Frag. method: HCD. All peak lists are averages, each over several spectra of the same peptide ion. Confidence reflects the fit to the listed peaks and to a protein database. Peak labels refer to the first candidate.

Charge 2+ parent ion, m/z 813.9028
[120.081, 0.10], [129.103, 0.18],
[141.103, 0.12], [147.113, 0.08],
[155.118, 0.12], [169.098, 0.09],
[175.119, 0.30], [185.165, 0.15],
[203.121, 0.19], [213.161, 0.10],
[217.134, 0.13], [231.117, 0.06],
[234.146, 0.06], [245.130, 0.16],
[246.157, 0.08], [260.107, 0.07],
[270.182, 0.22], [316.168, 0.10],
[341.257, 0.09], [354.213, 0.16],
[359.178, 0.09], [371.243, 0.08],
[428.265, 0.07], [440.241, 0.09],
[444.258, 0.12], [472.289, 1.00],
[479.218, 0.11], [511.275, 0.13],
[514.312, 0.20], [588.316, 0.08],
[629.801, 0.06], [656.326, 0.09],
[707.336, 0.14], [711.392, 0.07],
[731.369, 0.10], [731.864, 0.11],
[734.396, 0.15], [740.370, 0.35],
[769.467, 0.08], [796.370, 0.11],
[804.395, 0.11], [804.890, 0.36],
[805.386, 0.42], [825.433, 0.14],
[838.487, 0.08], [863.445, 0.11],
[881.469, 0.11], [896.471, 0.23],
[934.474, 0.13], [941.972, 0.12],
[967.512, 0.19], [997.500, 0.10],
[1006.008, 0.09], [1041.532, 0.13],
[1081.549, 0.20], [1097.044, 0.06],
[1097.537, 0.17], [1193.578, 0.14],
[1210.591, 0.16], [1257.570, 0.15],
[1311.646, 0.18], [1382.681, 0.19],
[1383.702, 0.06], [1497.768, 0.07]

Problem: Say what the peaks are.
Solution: 175.119 y1+, 246.157 y2+, 440.241 y3+, 511.275 y4+, 711.392 y6+, 825.433 y7+, 896.471 y8+, 967.512 y9+, 1081.549 y10+, 1210.591 y11+, 1311.646 y12+, 656.326 y12++, 1382.681 y13+, 740.370 y14++, 245.130 b2+, 316.168 b3+, 1193.578 y11-NH3+, 731.369 y14-H2O++, 731.864 y14-NH3++, 217.134 a2+, 805.386 precursor-NH3++, 141.103 int PA-CO, 169.098 int PA, 120.081 imm(F), 1383.702 y13+ isotope

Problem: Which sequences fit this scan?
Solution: FPATENAANTVAH[Carbamidomethyl]AR (prob. 0.99)

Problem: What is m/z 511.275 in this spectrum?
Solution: m/z 511.275 = y4+; the last 4 residues (AHAR), charge 1+.